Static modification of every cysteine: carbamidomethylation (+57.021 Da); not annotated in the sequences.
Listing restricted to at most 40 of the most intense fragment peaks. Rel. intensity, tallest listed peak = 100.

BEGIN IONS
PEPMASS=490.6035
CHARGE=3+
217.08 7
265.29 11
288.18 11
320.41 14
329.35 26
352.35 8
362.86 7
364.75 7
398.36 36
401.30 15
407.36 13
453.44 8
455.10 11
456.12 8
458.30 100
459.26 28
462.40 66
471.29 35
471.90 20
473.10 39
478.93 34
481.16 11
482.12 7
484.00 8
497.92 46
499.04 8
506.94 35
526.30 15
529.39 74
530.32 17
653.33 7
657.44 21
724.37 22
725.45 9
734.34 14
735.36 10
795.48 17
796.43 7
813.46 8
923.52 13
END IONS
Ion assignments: 288.18 [y2]; 401.30 [y3]; 458.30 [y4]; 529.39 [y5]; 265.29 [y5^2+]; 657.44 [y6]; 329.35 [y6^2+]; 364.75 [y7^2+]; 813.46 [b8]; 407.36 [b8^2+]; 471.29 [b9^2+]; 506.94 [b10^2+]; 653.33 [b6-H2O]; 724.37 [b7-H2O]; 362.86 [b7-H2O^2+]; 398.36 [b8-H2O^2+]; 923.52 [b9-H2O]; 462.40 [b9-H2O^2+]; 497.92 [b10-H2O^2+]; 526.30 [b11-H2O^2+]; 459.26 [y4 isotope]; 530.32 [y5 isotope]; 725.45 [b7-H2O isotope]
Rank 1: EGQKLDAAQAGILR
How sure: probable
Modified residues: none | Formula: C62H108N20O21 | Monoisotopic mass: 1468.7998 Da | Precursor error: -7.6 ppm | Bond coverage: 6 of 13 | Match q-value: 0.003 | Protein: Ribosome assembly factor mrt4 (CHLRE_06g261700v5, A0A2K3DMS1) | Taxon: Chlamydomonas reinhardtii | Observed mass: 1468.789 Da

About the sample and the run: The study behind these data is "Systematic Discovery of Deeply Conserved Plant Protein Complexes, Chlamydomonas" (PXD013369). Sample organism: Chlamydomonas reinhardtii. Recorded for this sample: run type: fraction series; strain: UTEX 2337 (cell wall-less); material: whole cells; extract: nuclear extract (CelLytic PN kit); method: size exclusion fractionation (BioSep-SEC-s4000), Orbitrap Fusion; fraction: 34. Peptides were generated by digestion with trypsin. Fragment tolerance: 0.5 m/z.